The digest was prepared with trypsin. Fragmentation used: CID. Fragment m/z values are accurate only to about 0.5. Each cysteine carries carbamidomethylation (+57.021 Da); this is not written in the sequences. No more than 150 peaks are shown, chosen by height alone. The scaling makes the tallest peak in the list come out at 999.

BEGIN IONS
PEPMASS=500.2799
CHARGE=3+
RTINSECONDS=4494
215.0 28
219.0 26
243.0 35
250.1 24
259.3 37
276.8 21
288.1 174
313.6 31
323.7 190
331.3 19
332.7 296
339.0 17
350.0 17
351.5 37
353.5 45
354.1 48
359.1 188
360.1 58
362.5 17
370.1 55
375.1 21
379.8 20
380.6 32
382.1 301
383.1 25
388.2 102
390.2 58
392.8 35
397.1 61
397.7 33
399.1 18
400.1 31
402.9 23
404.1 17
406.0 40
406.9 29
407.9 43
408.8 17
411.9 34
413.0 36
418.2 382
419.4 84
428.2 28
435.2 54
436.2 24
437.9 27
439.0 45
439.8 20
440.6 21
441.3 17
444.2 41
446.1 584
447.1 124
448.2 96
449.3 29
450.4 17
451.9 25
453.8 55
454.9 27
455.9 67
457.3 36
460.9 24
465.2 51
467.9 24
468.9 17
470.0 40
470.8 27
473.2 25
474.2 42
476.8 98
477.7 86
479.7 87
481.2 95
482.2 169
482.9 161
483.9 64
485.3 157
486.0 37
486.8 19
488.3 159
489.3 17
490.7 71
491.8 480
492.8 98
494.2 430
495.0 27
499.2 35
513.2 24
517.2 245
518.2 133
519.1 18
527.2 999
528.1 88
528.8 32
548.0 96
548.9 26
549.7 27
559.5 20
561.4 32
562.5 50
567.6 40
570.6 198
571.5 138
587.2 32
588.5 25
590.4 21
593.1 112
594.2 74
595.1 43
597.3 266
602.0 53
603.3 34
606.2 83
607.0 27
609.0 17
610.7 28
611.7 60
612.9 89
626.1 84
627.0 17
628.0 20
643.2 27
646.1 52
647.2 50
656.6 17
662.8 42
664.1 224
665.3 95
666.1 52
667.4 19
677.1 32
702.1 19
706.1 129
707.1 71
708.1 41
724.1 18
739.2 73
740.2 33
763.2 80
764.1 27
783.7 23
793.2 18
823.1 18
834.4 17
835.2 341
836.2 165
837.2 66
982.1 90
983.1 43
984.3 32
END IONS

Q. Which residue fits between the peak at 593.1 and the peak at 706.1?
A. The peaks are 113.0 apart, matching leucine or isoleucine (L/I) with residue mass 113.1.

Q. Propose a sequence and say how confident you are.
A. IPEGPVLEFASALR (0.99)

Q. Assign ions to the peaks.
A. b10 2+ at 527.2, y4 at 446.1, b9 2+ at 491.8, b8 2+ at 418.2, b8 at 835.2, y6 2+ at 332.7, b12-H2O 2+ at 597.3, y5 at 517.2, y6 at 664.1, b11 2+ at 570.6, y3 at 359.1, y2 at 288.1, b8 iso1 at 836.2, b7 at 706.1, y4 iso1 at 447.1, b6 at 593.1, y7-H2O 2+ at 388.2, y6 iso1 at 665.3, b12 2+ at 606.2, b7 iso1 at 707.1, y3 iso1 at 360.1

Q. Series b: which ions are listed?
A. b6, b7, b8, b9, b10, b11 and b12.

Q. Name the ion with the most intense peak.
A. m/z 527.2 corresponds to b10 2+, i.e. the first 10 residues (IPEGPVLEFA), charge 2+.

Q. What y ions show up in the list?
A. y2, y3, y4, y5 and y6.

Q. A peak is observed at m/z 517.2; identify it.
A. m/z 517.2: y5, the last 5 residues (ASALR), charge 1+.